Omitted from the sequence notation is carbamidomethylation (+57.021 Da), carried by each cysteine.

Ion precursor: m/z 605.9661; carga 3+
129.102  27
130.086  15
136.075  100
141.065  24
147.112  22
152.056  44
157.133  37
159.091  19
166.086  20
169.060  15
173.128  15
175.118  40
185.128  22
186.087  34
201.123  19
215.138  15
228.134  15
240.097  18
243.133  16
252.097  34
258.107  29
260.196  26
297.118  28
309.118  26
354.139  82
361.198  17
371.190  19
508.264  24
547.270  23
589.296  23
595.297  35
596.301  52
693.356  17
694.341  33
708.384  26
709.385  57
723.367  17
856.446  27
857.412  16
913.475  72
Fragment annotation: 147.11 -> y(1); 260.20 -> y(2); 547.27 -> y(5); 694.34 -> y(6); 185.13 -> b(2); 589.30 -> b(5); 129.10 -> y(1)-H2O; 130.09 -> y(1)-NH3; 157.13 -> a(2); 371.19 -> int(LEQ); 136.08 -> imm Y
Matches: {"ALEQFLQEYFDGN[Deamidated]LK": "highly likely"}
Modifications: deamidation on N13 | Formula: C84H122N18O27 | Calculated mass: 1814.8727 Da | Precursor mass error: +2.1 ppm | Explained intensity: 29% | Backbone bonds with an ion: 6 of 14 | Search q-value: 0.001 | Neutral mass: 1814.876 Da | Order taken from the database: A1-L2, E3-F5, L6-Y9, D11-N13

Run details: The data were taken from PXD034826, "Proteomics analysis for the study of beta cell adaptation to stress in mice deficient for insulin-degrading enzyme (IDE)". organism=Mus musculus. The study asks how deficiency of insulin-degrading enzyme (IDE) affects protein homeostasis and the unfolded protein response in pancreatic beta cells. Islets from three IDE knockout and three wild-type non-obese diabetic (NOD) mice were compared by label-free proteomics, each sample injected three times. Conditions of this sample: strain: NOD; material: pancreatic islets. Enzyme: trypsin. Instrument used: timsTOF. Fragments with a clear isotope pattern were recalculated as singly charged ions.